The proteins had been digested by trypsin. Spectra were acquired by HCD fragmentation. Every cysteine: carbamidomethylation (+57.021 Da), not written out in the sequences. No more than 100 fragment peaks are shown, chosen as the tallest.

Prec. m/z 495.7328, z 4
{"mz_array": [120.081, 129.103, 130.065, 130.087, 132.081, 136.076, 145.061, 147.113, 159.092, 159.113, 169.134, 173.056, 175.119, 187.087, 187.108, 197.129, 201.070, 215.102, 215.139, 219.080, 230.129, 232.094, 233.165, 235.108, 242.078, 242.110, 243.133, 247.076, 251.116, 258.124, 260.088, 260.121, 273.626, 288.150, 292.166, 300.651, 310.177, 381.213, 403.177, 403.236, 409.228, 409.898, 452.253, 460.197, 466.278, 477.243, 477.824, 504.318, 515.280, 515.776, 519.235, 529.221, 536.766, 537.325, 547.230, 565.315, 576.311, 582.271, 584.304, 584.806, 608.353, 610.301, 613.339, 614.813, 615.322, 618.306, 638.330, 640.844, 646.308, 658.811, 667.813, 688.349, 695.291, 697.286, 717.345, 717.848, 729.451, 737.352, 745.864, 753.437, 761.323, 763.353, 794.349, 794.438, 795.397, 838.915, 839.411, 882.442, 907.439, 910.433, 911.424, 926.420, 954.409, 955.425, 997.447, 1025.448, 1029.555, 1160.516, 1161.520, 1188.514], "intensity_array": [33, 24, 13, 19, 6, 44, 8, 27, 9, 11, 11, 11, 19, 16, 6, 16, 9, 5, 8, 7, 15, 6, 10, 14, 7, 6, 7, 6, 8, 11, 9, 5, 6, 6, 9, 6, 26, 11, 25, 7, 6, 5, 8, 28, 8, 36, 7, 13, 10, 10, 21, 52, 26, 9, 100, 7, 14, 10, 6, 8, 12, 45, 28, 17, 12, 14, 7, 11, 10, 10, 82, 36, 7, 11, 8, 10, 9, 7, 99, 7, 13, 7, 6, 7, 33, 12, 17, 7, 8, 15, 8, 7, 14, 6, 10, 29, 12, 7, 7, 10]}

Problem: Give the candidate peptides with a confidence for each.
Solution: RMDGSVDFYRDWAAYK
Match confidence: secure

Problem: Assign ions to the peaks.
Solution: 120.08 [Imm-F], 129.10 [y1-H2O], 130.09 [y1-NH3], 136.08 [Imm-Y], 147.11 [y1], 159.09 [Imm-W], 242.08 [int DGS-H2O], 260.09 [int DGS], 288.15 [b2], 292.17 [y2-H2O], 310.18 [y2], 381.21 [y3], 403.18 [b3], 452.25 [y4], 460.20 [b4], 519.24 [a5], 529.22 [b5-H2O], 536.77 [y8 2+], 547.23 [b5], 582.27 [int DFYR], 610.30 [y9 2+], 638.33 [y5], 658.81 [y10-H2O 2+], 667.81 [y10 2+], 717.35 [y11 2+], 717.85 [y11 2+ isotope], 761.32 [b7]

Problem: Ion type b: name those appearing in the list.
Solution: b2, b3, b4, b5 and b7.

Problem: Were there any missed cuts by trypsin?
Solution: 2, after R1 and R10.

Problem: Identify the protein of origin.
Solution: Ficolin-1 (FCN1, O00602), residues 161 to 176.

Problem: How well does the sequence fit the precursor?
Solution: Theory gives m/z 495.7322; the error is then +1.3 ppm.